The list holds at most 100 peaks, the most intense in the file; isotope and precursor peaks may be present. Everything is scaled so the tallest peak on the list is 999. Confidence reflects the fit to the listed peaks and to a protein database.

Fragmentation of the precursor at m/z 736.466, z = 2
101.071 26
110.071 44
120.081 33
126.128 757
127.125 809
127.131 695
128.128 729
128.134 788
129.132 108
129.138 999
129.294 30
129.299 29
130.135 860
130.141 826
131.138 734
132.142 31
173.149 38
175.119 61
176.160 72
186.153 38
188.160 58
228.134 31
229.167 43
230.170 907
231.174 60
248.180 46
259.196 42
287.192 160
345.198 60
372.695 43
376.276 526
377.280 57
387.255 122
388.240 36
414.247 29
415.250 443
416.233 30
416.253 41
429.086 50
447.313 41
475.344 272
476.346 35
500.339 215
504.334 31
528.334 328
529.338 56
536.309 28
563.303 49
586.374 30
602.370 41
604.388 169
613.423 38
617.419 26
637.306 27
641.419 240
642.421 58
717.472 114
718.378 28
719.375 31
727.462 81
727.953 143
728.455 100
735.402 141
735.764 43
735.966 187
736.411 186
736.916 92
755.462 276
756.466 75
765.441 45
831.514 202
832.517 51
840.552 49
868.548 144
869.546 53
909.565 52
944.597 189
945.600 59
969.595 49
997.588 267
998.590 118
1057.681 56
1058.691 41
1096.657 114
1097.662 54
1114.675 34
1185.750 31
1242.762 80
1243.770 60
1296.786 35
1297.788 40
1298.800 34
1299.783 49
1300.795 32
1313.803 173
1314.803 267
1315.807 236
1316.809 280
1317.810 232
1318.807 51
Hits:
1) [TMT6plex]-GQILNLEVK[TMT6plex] (secure, 99%)
Mods: a TMT 6/10/11-plex tag on the N-terminus and a TMT 6/10/11-plex tag on K9
Chemical formula: C61[13C]8H120N14[15N]2O18
Calculated mass: 1470.9176 Da
Intensity explained: 80%
Measured neutral mass: 1470.917 Da
Assignments: imm(Q) = 101.07, tag reporter = 126.13, tag reporter = 127.13, tag reporter = 127.13, tag reporter = 128.13, tag reporter = 128.13, tag reporter = 129.13, tag reporter = 129.14, tag reporter = 130.14, tag reporter = 130.14, tag reporter = 131.14, tag reporter+i = 132.14, internal LN = 228.13, whole tag = 230.17, whole tag+i = 231.17, a1 = 259.20, b1 = 287.19, y1 = 376.28, y1+i = 377.28, a2 = 387.26, b2 = 415.25, b2+i = 416.25, y2 = 475.34, y2+i = 476.35, a3 = 500.34, b3 = 528.33, b3+i = 529.34, y3-H2O = 586.37, y3 = 604.39, a4 = 613.42, b4 = 641.42, b4+i = 642.42, y4 = 717.47, parent-H2O(2+) = 727.46, parent-NH3(2+) = 727.95, parent-NH3(2+)+i = 728.46, b5 = 755.46, b5+i = 756.47, y5 = 831.51, y5+i = 832.52, a6 = 840.55, b6 = 868.55, b6+i = 869.55, y6 = 944.60, y6+i = 945.60, a7 = 969.60, b7 = 997.59, b7+i = 998.59, y7 = 1057.68, y7+i = 1058.69, b8 = 1096.66, b8+i = 1097.66, y8 = 1185.75

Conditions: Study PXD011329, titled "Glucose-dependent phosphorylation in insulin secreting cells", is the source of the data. Species sampled: Rattus norvegicus. Conditions of this sample: strain: INS-1E; material: cell lysate; medium: Krebs-Ringer bicarbonate HEPES buffer; multiplexed conditions: high glucose 16.7 mM and low glucose 2.5 mM at 5, 30 and 60 min. The proteins were cleaved with trypsin. Acquisition was done on LTQ Orbitrap Elite.